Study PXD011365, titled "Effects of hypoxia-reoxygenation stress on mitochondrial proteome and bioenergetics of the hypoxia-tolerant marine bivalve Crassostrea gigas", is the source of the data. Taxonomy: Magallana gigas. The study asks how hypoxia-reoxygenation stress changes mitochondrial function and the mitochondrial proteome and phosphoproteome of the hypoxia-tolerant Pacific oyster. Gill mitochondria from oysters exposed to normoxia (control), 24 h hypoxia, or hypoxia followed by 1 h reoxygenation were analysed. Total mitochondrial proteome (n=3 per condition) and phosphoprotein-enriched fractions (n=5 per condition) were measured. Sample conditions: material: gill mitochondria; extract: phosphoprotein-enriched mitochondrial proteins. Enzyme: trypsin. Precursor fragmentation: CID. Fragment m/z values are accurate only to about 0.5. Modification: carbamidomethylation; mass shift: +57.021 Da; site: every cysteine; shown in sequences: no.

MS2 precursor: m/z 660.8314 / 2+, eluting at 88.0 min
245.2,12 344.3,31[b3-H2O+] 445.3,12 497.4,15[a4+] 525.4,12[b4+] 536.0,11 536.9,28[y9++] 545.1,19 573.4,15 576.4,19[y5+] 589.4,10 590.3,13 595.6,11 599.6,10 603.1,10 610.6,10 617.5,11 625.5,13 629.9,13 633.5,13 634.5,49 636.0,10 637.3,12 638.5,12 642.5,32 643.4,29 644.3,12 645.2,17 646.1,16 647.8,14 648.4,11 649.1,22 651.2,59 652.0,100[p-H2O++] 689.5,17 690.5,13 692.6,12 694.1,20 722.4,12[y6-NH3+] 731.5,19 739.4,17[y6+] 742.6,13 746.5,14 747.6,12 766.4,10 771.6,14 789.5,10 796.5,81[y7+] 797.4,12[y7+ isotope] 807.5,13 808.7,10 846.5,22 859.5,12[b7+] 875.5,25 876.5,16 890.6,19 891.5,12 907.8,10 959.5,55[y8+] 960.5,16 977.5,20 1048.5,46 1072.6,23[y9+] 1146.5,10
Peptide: FTLYGYNTVSR 99%
Mods: none
Monoisotopic mass: 1319.6510 Da
Error: -2.1 ppm
Intensity explained: 33%
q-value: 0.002